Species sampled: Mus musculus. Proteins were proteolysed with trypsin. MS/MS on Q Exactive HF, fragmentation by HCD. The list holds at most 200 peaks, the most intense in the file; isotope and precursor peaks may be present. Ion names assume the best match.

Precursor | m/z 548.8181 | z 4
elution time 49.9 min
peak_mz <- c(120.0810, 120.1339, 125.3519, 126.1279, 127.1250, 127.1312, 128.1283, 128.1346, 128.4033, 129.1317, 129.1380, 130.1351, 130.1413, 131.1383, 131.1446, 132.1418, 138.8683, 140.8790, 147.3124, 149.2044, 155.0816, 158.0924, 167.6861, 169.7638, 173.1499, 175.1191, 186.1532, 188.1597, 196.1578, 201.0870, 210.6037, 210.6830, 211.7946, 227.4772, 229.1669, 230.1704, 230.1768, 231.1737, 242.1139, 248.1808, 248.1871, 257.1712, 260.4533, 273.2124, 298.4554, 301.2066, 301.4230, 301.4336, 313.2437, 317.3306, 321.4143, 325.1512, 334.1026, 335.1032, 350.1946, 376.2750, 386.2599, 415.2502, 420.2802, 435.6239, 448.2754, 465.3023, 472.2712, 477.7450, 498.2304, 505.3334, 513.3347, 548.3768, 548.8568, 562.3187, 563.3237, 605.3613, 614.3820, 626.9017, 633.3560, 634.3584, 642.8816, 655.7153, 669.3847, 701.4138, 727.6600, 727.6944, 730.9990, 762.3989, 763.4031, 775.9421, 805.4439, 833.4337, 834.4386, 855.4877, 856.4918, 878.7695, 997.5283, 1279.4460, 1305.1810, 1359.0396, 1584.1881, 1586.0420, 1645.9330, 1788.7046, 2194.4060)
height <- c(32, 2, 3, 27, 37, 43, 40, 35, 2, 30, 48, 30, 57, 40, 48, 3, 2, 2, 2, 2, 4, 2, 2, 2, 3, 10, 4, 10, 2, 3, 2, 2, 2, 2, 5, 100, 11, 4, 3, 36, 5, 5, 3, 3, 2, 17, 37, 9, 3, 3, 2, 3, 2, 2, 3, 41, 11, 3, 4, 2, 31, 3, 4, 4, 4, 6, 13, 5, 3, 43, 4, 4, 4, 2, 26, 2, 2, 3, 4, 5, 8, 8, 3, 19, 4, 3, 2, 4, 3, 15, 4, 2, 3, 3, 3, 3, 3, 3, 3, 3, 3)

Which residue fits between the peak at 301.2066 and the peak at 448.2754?
The interval measures 147.0688 and matches phenylalanine (F), residue mass 147.0684.

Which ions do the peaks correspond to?
376.2750 y1, 513.3347 y2, 257.1712 y2^2, 614.3820 y3, 701.4138 y4, 855.4877 y6, 301.2066 b1, 448.2754 b2, 562.3187 b3, 633.3560 b4, 762.3989 b5, 833.4337 b6, 669.3847 b8^2, 273.2124 a1, 420.2802 a2, 605.3613 a4, 805.4439 a6, 155.0816 PG internal, 201.0870 AE internal, 242.1139 PGS internal, 505.3334 FK[+229.1629] internal, 120.0810 Imm-F, 230.1704 intact tag, 126.1279 reporter ion, 127.1250 reporter ion, 127.1312 reporter ion, 128.1283 reporter ion, 128.1346 reporter ion, 129.1317 reporter ion, 129.1380 reporter ion, 130.1351 reporter ion, 130.1413 reporter ion, 131.1383 reporter ion, 131.1446 reporter ion, 132.1418 reporter ion 13C, 231.1737 intact tag 13C, 563.3237 b3 13C, 634.3584 b4 13C, 763.4031 b5 13C, 834.4386 b6 13C, 856.4918 y6 13C

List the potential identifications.
1. [+229.1629]-AFNAEAFK[+229.1629]PGSTHK[+229.1629] (prob. 99%)

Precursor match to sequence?
Calculation gives m/z 548.8162, hence an error of +3.4 ppm.

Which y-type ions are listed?
y1, y2, y3, y4 and y6.

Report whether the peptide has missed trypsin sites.
Zero missed sites.